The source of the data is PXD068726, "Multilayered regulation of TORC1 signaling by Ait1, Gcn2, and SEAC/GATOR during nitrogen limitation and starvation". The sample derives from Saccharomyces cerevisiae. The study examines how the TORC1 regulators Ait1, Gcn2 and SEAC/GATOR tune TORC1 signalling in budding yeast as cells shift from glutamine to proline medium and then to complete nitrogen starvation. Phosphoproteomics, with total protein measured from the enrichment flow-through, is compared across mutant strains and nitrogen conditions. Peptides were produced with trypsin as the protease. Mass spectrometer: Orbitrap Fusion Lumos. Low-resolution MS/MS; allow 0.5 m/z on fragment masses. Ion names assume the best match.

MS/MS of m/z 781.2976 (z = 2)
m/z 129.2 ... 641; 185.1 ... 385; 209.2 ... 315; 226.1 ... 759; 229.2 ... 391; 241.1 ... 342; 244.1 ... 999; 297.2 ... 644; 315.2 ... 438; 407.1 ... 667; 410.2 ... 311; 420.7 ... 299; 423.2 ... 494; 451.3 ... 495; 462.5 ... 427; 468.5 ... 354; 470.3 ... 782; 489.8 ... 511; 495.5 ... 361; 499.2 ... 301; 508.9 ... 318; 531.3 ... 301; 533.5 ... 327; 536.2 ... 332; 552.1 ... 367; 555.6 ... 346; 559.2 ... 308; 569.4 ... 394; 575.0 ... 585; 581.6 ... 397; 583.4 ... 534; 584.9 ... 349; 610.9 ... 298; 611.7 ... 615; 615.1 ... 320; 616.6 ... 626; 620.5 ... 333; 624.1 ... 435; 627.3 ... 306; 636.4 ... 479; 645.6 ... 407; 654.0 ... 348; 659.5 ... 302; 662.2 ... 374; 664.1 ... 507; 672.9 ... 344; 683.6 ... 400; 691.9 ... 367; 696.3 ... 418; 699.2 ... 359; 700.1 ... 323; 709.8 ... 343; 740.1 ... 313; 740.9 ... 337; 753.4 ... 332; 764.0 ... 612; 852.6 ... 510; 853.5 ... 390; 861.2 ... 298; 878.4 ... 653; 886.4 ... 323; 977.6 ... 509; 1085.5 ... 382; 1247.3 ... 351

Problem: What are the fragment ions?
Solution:
423.2	y3
552.1	y4
861.2	y6
1247.3	y10
244.1	b2
315.2	b3
129.2	y1-H2O
878.4	y7-H3PO4
610.9	y11-H3PO4++
226.1	b2-H2O
297.2	b3-H2O

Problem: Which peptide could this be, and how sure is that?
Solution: ENAGDVDT(ph)QEM(ox)EK, probability 99%

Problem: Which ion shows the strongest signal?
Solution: It is b2 at m/z 244.1: the first 2 residues (EN), charge 1+.